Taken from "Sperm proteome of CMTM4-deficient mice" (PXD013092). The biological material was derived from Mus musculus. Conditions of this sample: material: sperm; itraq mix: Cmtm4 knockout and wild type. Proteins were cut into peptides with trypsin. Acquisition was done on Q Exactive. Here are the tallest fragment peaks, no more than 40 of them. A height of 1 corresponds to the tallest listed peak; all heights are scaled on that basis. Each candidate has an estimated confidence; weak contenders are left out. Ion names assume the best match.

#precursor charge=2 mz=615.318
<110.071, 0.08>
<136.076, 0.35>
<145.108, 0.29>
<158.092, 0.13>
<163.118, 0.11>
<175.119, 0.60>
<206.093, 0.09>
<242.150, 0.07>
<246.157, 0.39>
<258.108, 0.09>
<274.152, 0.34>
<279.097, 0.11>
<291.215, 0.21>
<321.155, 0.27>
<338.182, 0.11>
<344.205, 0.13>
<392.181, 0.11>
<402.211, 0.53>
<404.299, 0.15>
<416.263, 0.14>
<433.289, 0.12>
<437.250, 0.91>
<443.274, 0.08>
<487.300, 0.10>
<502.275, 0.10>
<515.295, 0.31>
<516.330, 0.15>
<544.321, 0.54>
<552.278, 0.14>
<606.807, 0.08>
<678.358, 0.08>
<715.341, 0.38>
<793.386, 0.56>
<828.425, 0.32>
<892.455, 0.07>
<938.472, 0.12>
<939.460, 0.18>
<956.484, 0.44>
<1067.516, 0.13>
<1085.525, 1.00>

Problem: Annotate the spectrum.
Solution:
y1 +R: 175.119
y2 +Y: 338.182
y3 +V: 437.250
y4 +D: 552.278
y5 +Y: 715.341
y6 +I: 828.425
y7 +Q: 956.484
b1 +[+144.1021]-E: 274.152
b2 +Q: 402.211
b3 +I: 515.295
b4 +Y: 678.358
b5 +D: 793.386
b6 +V: 892.455
y1-NH3: 158.092
y2-NH3: 321.155
y7-H2O: 938.472
y7-NH3: 939.460
a1: 246.157
a3: 487.300
prec-NH3 2+: 606.807
internal-QI: 242.150
internal-YD: 279.097
internal-IYD: 392.181
immonium Y: 136.076
intact tag: 145.108

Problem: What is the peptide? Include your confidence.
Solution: [+144.1021]-EQIYDVYR
Certainty: 99%

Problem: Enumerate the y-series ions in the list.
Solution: y1, y2, y3, y4, y5, y6 and y7.

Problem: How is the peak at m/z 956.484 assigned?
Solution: The signal at m/z 956.484 corresponds to y7, namely the last 7 residues (QIYDVYR), charge 1+.

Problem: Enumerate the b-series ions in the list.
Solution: b1, b2, b3, b4, b5 and b6.

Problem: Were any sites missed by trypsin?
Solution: No missed sites.